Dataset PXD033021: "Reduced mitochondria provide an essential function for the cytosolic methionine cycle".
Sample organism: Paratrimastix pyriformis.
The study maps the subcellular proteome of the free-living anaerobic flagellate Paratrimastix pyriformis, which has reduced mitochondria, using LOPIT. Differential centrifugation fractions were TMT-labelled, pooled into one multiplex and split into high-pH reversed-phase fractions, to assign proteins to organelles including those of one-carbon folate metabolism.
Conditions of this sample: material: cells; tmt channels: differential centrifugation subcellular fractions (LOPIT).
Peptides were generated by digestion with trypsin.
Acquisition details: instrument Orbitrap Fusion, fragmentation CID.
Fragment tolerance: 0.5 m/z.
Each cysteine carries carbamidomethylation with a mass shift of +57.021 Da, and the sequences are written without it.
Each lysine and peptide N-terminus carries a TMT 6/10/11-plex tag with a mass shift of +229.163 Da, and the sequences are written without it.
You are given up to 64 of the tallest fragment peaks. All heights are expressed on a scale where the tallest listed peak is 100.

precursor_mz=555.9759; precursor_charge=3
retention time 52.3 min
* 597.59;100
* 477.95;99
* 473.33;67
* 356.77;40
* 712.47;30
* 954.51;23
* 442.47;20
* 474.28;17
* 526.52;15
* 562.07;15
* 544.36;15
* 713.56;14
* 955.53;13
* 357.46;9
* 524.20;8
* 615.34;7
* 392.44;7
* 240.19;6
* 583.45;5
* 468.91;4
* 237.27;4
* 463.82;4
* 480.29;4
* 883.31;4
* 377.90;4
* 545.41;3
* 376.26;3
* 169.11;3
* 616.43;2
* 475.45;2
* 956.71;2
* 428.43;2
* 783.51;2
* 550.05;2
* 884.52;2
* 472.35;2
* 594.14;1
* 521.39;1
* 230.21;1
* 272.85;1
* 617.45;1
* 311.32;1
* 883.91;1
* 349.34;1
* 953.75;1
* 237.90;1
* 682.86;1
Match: LHCGGEAPAAPK, probability 99%
PTMs: only the fixed ones
Chemical formula: C67[13C]8H122N18[15N]2O20S
Calculated monoisotopic mass: 1664.9074 Da
Mass error: -0.9 ppm
Explained intensity: 90%
Backbone bonds with an ion: 8 of 11
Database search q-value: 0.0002
Organism: Paratrimastix pyriformis
Observed mass: 1664.906 Da
Peak labels: 237.27 y2 2+; 356.77 y5 2+; 376.26 y1; 377.90 b5 2+; 392.44 y6 2+; 442.47 b6 2+; 468.91 b7-H2O 2+; 473.33 y2; 474.28 y2 isotope; 477.95 b7 2+; 480.29 b2; 526.52 b8 2+; 544.36 y3; 545.41 y3 isotope; 562.07 b9 2+; 597.59 b10 2+; 615.34 y4; 616.43 y4 isotope; 712.47 y5; 713.56 y5 isotope; 783.51 y6; 883.31 b6; 954.51 b7; 955.53 b7 isotope